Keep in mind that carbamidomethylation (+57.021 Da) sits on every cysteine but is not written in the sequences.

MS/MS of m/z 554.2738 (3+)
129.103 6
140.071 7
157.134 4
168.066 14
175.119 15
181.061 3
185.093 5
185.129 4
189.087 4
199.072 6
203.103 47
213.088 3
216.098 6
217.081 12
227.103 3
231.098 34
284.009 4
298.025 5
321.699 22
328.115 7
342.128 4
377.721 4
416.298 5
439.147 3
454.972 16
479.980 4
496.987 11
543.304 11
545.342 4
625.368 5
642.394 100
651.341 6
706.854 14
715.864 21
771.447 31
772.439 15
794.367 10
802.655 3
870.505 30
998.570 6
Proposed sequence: TEESESQVEPEIKR
Probability correct: 99%
Monoisotopic mass: 1659.7952 Da
Explained intensity: 75%
Protein: Sentrin-specific protease 6 (SENP6, Q9GZR1)
Taxon: Homo sapiens
Order not fixed by the main ion series: T1-E2, S4-E5, I12-K13
Labelled peaks: 642.39 is y5+; 203.10 is a2+; 231.10 is b2+; 771.45 is y6+; 870.51 is y7+; 321.70 is y5++; 715.86 is y12++; 175.12 is y1+; 706.85 is y12-H2O++; 217.08 is int. ES; 543.30 is y9++; 216.10 is int. SQ; 998.57 is y8+; 199.07 is int. ES-H2O; 651.34 is y11++; 416.30 is y3+; 625.37 is y5-NH3+; 342.13 is b3-H2O+; 545.34 is y4+; 189.09 is int. ES-CO; 213.09 is b2-H2O+; 227.10 is int. EP

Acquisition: This one is from Homo sapiens. The peptides come from proteins digested with trypsin. Precursors were fragmented using HCD.